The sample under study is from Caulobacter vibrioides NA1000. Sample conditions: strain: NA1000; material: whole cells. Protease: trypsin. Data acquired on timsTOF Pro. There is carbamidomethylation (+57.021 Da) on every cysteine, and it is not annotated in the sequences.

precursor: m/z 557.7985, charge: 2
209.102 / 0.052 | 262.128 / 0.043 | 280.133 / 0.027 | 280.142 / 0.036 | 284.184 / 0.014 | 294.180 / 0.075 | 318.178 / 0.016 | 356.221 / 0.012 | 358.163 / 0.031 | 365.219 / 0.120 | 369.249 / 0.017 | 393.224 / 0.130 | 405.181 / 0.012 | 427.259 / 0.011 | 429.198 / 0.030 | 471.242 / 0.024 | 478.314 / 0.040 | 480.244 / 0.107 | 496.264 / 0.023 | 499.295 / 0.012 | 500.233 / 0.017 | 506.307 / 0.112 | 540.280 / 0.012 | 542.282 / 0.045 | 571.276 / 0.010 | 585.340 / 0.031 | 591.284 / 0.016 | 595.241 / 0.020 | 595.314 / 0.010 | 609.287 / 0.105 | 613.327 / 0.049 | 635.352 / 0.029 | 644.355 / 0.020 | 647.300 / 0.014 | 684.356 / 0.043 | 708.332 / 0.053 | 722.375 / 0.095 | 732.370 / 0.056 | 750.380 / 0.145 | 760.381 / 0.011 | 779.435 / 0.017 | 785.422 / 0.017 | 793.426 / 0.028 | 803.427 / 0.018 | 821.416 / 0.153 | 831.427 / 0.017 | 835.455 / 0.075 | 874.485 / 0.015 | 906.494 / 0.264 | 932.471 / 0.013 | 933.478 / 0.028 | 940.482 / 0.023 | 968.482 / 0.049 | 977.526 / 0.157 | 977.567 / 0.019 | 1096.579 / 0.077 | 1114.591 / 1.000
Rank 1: HAALIEDAFK - 99%
Calculated monoisotopic mass: 1113.5819 Da | Precursor mass error: +0.5 ppm | Matched intensity: 81% | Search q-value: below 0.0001 | From protein: PhoH-like protein (phoH, A0A0H3C556) | Taxon: Caulobacter vibrioides | Observed mass: 1113.582 Da | Order not shown by the fragments: none
Fragment annotation:
m/z 209.102: b2
m/z 262.128: b3-H2O
m/z 280.142: b3
m/z 294.180: y2
m/z 318.178: b6 2+
m/z 358.163: IED internal
m/z 365.219: y3
m/z 369.249: AALI internal
m/z 393.224: b4
m/z 429.198: IEDA internal
m/z 471.242: LIED internal
m/z 478.314: a5
m/z 480.244: y4
m/z 506.307: b5
m/z 591.284: y5-H2O
m/z 609.287: y5
m/z 635.352: b6
m/z 722.375: y6
m/z 732.370: b7-H2O
m/z 750.380: b7
m/z 821.416: b8
m/z 835.455: y7
m/z 906.494: y8
m/z 940.482: a9
m/z 968.482: b9
m/z 977.526: y9
m/z 1114.591: parent